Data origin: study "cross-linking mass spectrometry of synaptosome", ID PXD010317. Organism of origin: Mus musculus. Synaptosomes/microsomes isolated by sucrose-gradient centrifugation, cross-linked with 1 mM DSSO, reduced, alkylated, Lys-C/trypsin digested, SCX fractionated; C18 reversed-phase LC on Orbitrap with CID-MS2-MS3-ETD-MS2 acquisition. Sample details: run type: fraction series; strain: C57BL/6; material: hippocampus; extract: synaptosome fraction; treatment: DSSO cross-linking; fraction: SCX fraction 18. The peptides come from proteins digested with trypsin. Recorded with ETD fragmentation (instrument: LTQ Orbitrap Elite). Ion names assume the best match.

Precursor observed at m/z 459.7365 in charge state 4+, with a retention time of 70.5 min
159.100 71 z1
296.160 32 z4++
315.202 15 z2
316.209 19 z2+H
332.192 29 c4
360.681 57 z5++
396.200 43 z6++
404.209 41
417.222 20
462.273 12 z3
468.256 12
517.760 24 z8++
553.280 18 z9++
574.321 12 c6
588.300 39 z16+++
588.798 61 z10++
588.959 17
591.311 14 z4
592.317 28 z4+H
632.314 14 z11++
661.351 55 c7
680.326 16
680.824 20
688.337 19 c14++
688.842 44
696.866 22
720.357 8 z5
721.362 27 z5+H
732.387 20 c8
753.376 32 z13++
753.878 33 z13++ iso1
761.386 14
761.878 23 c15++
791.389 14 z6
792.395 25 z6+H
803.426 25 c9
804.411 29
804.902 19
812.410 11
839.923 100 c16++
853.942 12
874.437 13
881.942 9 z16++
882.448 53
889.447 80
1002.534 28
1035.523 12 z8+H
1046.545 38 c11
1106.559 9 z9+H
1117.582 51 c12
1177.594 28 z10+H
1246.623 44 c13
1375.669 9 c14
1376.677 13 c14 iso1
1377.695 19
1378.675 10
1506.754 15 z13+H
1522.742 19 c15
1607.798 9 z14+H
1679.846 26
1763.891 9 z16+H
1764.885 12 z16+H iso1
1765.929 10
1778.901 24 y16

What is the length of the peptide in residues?
It contains 17 residues.

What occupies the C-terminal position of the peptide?
Arginine, symbol R.

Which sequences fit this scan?
1. GGVTEISAADKAEEFRR (0.99)